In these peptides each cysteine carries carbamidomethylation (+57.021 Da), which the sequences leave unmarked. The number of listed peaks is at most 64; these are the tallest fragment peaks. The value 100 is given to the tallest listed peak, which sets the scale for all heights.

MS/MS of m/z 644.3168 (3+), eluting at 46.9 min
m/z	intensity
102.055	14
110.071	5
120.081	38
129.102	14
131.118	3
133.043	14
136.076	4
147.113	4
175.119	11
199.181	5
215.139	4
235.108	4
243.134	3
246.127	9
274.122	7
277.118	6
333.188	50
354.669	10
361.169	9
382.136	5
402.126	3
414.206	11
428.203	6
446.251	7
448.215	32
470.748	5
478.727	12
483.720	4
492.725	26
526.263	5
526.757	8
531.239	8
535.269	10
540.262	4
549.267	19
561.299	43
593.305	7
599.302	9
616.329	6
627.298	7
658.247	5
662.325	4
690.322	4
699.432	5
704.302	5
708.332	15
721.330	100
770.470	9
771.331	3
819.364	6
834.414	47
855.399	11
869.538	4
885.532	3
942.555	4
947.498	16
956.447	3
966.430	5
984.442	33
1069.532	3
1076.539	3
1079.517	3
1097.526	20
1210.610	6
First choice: GLK[+27.9949]HEDFELLCLDGTR (prob. 55%); or [+27.9949]-GLKHEDFELLCLDGTR (prob. 30%)
Protein: Inhibitor of carbonic anhydrase (Inhca, Q9DBD0) | Location: 575-590 | Species: Mus musculus | Observed mass: 1929.929 Da
Ion assignments, taking the likeliest candidate: 721.330 (y6); 333.188 (y3); 834.414 (y7); 561.299 (y5); 120.081 (imm F); 984.442 (b8); 448.215 (y4); 492.725 (b8²⁺); 1097.526 (b9); 549.267 (b9²⁺); 947.498 (y8); 708.332 (b6); 133.043 (imm C(cam)); 102.055 (imm E); 855.399 (b7); 175.119 (y1); 354.669 (b6²⁺); 246.127 (internal LC-CO); 361.169 (y6²⁺); 446.251 (b4-H2O); 274.122 (internal LC); 593.305 (b5); 1210.610 (b10); 428.203 (b7²⁺); 277.118 (internal FE); 110.071 (imm H); 382.136 (internal HED); 966.430 (b8-H2O); 704.302 (y6-NH3); 540.262 (b9-H2O²⁺); 483.720 (b8-H2O²⁺); 215.139 (internal EL-CO); 690.322 (b6-H2O); 1069.532 (a9); 956.447 (a8); 1079.517 (b9-H2O); 243.134 (internal EL); 1076.539 (y9)

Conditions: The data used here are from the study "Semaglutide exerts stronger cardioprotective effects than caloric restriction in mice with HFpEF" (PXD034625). The sample comes from Mus musculus. The sample: material: blood plasma. The proteins had been digested by trypsin. Which fragmentation method? HCD.